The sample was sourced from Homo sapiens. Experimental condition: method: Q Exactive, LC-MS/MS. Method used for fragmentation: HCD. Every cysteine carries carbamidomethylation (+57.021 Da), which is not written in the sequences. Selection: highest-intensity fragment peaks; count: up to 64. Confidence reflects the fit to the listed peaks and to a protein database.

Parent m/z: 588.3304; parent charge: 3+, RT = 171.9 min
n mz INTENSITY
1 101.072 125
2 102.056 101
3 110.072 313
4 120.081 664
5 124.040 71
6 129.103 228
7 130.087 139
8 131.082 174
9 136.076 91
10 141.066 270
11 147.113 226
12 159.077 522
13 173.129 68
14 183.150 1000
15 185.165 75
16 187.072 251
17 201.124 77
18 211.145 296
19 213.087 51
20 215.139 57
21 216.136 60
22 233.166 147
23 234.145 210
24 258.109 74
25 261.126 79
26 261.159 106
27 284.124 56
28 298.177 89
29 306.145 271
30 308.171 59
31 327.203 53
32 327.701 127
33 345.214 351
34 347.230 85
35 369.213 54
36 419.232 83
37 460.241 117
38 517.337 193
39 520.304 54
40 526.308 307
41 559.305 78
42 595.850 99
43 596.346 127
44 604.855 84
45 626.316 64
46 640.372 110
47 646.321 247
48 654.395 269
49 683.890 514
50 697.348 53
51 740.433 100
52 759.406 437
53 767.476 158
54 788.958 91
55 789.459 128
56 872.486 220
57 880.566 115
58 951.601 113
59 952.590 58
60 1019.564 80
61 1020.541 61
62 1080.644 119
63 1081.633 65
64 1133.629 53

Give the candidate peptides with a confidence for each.
GEPISAQEALLHGLLSK, probability 99%

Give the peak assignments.
Q immonium	101.072
E immonium	102.056
H immonium	110.072
y1-H2O	129.103
y1-NH3	130.087
y1	147.113
a2	159.077
b2	187.072
y2-H2O	216.136
y2	234.145
b3	284.124
internal PIS	298.177
internal LHG	308.171
y6++	327.701
y3	347.230
internal PISA	369.213
y5	517.337
y15+++	526.308
y11-H2O++	595.850
y11-NH3++	596.346
y11++	604.855
internal PISAQE	626.316
y12++	640.372
y6	654.395
y13++	683.890
y14++	740.433
y7	767.476
y15++	788.958
y15++ isotope	789.459
y8	880.566
y9	951.601
y10	1080.644